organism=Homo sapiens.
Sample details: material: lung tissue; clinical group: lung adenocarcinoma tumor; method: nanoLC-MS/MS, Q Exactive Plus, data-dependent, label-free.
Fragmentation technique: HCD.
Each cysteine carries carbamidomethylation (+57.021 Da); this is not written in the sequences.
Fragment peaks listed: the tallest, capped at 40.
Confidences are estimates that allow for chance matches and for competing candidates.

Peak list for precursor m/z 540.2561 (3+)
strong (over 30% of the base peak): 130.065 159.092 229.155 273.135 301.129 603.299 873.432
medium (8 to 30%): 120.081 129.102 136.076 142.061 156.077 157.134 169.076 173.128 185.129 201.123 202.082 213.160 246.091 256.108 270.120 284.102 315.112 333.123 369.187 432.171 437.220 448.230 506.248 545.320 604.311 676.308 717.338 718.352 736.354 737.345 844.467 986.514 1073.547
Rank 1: NWMNSLGVNPHVNH (almost certain)
Modified residues: none
Formula: C70H103N23O20S
Calculated monoisotopic mass: 1617.7470 Da
Share of listed intensity explained: 59%
Cleavages seen: 11 of 13
From protein: Plastin-3 (PLS3, P13797)
Taxon: Homo sapiens
Observed mass: 1617.746 Da
Stretches of unproven order: N1-W2, G7-V8
Fragment assignments: y1 = 156.077, y2 = 270.120, y3 = 369.187, y4 = 506.248, y5 = 603.299, y6 = 717.338, y8 = 873.432, y8 2+ = 437.220, y9 = 986.514, y10 = 1073.547, b2 = 301.129, b3 = 432.171, b2-NH3 = 284.102, a2 = 273.135, internal SL-CO = 173.128, internal SL = 201.123, internal NS = 202.082, internal MN = 246.091, internal MNS-H2O = 315.112, internal MNS = 333.123, internal VNPH = 448.230, immonium W = 159.092